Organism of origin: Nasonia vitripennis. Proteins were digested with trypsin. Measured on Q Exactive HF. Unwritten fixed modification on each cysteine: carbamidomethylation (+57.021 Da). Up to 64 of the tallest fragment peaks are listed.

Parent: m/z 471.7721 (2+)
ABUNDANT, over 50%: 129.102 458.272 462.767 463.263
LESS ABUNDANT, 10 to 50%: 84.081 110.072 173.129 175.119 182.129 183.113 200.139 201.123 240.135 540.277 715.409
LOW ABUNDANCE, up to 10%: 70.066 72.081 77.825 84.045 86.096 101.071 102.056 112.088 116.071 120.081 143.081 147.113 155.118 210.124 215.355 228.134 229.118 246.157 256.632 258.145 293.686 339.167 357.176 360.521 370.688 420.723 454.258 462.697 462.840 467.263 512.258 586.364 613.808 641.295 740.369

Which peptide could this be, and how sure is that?
QVEKPVSR
Conf.: 90%

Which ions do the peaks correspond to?
parent-NH3++ (463.26), parent-H2O++ (462.77), y4+ (458.27), y6+ (715.41), a2+ (200.14), internal-EK-H2O (240.14), internal-VE-CO (201.12), imm K-NH3 (84.08), y1+ (175.12), y5+ (586.36), b2-H2O+ (210.12), imm V (72.08), b2+ (228.13), imm E (102.06), a1+ (101.07), y5++ (293.69), imm P (70.07), b4-H2O+ (467.26), internal-EK (258.15), imm E-H2O (84.05), internal-VE (229.12), b3-H2O+ (339.17), b3+ (357.18)